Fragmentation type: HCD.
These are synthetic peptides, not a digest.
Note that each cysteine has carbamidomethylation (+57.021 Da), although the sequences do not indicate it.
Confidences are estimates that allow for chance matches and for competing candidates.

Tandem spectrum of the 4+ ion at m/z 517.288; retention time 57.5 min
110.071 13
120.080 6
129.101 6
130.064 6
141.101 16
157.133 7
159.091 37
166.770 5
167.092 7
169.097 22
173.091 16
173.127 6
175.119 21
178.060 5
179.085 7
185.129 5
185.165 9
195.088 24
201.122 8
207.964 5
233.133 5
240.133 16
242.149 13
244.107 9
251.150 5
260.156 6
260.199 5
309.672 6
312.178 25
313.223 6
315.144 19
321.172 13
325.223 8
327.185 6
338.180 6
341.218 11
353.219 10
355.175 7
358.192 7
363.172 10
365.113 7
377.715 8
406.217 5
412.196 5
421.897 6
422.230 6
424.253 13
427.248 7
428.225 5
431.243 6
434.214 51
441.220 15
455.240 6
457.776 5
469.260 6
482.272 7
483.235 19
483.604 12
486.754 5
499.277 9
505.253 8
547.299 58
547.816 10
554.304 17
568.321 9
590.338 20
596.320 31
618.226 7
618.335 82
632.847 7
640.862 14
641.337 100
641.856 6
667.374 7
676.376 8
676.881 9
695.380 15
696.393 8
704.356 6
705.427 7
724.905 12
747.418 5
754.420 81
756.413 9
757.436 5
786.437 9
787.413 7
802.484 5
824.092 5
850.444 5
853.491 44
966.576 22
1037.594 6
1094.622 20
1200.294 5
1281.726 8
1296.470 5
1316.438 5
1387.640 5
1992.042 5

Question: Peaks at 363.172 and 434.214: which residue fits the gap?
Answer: Gap of 71.042 observed, consistent with residue mass 71.037 for alanine (A).

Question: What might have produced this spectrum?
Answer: GHPAALAPAWGALVISLEHR (confidence 99%)

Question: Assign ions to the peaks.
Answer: H immonium (110.071), int PA-CO (141.101), int AL-CO (157.133), W immonium (159.091), a2 (167.092), int PA (169.097), int IS-CO (173.127), y1 (175.119), int AL (185.129), b2 (195.088), int IS (201.122), int PAA (240.133), int GAL (242.149), int WG (244.107), b7++ (309.672), y2 (312.178), int AWG (315.144), y5++ (321.172), int GALV (341.218), int PAAL (353.219), int PAW (355.175), b8++ (358.192), b4 (363.172), y6++ (377.715), a5 (406.217), int PAWG (412.196), int PAALA (424.253), y7++ (427.248), b5 (434.214), y3 (441.220), int PAWGA (483.235), y13+++ (483.604), b10++ (486.754), b6 (547.299), y10++ (547.816), y4 (554.304), a7 (590.338), int PAWGAL (596.320), b7 (618.335), y11++ (640.862), y5 (641.337), y12-H2O++ (667.374), y12++ (676.376), y12++ isotope (676.881), y13++ (724.905), y6 (754.420), b9 (786.437), y7 (853.491), y8 (966.576), y9 (1037.594), y10 (1094.622)

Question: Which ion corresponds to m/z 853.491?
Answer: The ion y7 gives the peak at m/z 853.491; it corresponds to the last 7 residues (VISLEHR), charge 1+.

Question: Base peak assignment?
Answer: m/z 641.337 is assigned as y5, that is, the last 5 residues (SLEHR), charge 1+.

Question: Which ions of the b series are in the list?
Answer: b2, b4, b5, b6, b7, b8, b9 and b10.

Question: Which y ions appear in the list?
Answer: y1, y2, y3, y4, y5, y6, y7, y8, y9, y10, y11, y12 and y13.